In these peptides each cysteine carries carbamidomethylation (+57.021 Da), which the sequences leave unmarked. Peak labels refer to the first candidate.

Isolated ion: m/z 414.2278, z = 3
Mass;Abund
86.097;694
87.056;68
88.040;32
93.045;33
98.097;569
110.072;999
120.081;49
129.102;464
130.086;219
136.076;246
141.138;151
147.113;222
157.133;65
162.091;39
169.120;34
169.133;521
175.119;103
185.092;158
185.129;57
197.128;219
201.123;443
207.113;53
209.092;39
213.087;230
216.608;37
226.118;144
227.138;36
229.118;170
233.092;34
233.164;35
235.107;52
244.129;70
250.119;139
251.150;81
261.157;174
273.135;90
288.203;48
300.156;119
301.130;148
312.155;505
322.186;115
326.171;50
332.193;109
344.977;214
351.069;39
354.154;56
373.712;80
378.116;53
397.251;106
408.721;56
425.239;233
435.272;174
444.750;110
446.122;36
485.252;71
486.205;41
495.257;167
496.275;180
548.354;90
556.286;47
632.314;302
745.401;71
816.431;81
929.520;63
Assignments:
  86.097 L/I immonium
  87.056 N immonium
  88.040 D immonium
  98.097 a(1)
  110.072 H immonium
  129.102 y(1)-H2O
  130.086 y(1)-NH3
  136.076 Y immonium
  147.113 y(1)
  157.133 internal IA-CO
  169.133 a(2)
  185.129 internal IA
  197.128 b(2)
  201.123 internal DI-CO
  207.113 internal YA-CO
  229.118 internal DI
  235.107 internal YA
  244.129 y(2)-NH3
  251.150 internal LH
  261.157 y(2)
  273.135 internal HY-CO
  300.156 internal ADI
  301.130 internal HY
  312.155 b(3)
  322.186 internal ALH
  332.193 y(3)
  373.712 b(7)^2
  408.721 y(7)^2
  425.239 b(4)
  435.272 internal IALH
  485.252 internal ALHY
  495.257 y(4)
  496.275 b(5)
  632.314 y(5)
  745.401 y(6)
  816.431 y(7)
  929.520 y(8)
Top hit: [Delta:H(2)C(2)]-VADIALHYANK
Match probability: 90%
Mods: an acetaldehyde adduct on the N-terminus | Theoretical neutral mass: 1239.6612 Da | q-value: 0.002 | Precursor neutral mass: 1239.662 Da | Stretches of unproven order: V1-A2

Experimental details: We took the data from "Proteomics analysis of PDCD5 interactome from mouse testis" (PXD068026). Species: Mus musculus. The study identifies proteins that interact with PDCD5 in mouse testis. PDCD5 was immunoprecipitated from wild type mouse testis and the co-purified proteins were identified by LC-MS/MS. Experimental condition: material: testis; genotype: wild type; extract: PDCD5 immunoprecipitate. Enzyme: trypsin. Note that the instrument was Q Exactive Plus. Multiply charged fragments may be listed at their singly charged m/z, since the data were charge-deconvoluted.